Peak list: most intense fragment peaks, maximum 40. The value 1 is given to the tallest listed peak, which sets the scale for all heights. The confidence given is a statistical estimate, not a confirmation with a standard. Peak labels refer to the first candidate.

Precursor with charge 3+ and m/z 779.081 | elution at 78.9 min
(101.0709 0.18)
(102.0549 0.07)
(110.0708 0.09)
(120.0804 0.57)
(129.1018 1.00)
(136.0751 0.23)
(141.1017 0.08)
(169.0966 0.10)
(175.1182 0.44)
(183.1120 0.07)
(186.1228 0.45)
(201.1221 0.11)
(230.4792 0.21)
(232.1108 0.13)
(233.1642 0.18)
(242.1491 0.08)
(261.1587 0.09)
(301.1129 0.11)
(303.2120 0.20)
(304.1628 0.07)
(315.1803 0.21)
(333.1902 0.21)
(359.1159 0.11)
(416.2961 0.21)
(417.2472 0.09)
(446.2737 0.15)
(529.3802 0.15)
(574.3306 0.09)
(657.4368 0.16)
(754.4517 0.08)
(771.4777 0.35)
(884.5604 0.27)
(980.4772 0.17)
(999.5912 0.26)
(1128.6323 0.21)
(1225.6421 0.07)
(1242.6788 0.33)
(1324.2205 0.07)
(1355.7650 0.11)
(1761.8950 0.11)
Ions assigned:
m/z 175.1182: y1
m/z 303.2120: y2
m/z 416.2961: y3
m/z 529.3802: y4
m/z 657.4368: y5
m/z 771.4777: y6
m/z 884.5604: y7
m/z 999.5912: y8
m/z 1128.6323: y9
m/z 1242.6788: y10
m/z 1355.7650: y11
m/z 1761.8950: y15
m/z 186.1228: b2
m/z 333.1902: b3
m/z 446.2737: b4
m/z 574.3306: b5
m/z 980.4772: b9
m/z 754.4517: y6-NH3
m/z 1225.6421: y10-NH3
m/z 169.0966: b2-NH3
m/z 315.1803: b3-H2O
m/z 233.1642: int FL-CO
m/z 242.1491: int LQ
m/z 261.1587: int FL
m/z 301.1129: int QGD
m/z 359.1159: int NED
m/z 101.0709: imm(Q)
m/z 102.0549: imm(E)
m/z 120.0804: imm(F)
Likeliest peptide: GKFLQGDSFLNEDLNQLIKR - 0.99
PTMs: none; Formula: C104H167N29O32; Calculated monoisotopic mass: 2334.2332 Da; Explained intensity: 73%; From protein: Nucleolar complex protein 3 homolog (NOC3L, Q8WTT2); Position in protein: 759-778; Protein's organism: Homo sapiens; Neutral mass: 2334.221 Da

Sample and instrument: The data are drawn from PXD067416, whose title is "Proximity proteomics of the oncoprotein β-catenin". The biological material was derived from Homo sapiens. Sample details: strain: HEK293T; material: cells, streptavidin pull-down of biotinylated proteins; treatment: biotin; dose: 500 µM biotin; time: 0.5 h biotin labelling; medium: DMEM with 10% fetal bovine serum. The protease here was trypsin. Mass spectrometer LTQ Orbitrap Velos, fragmentation HCD.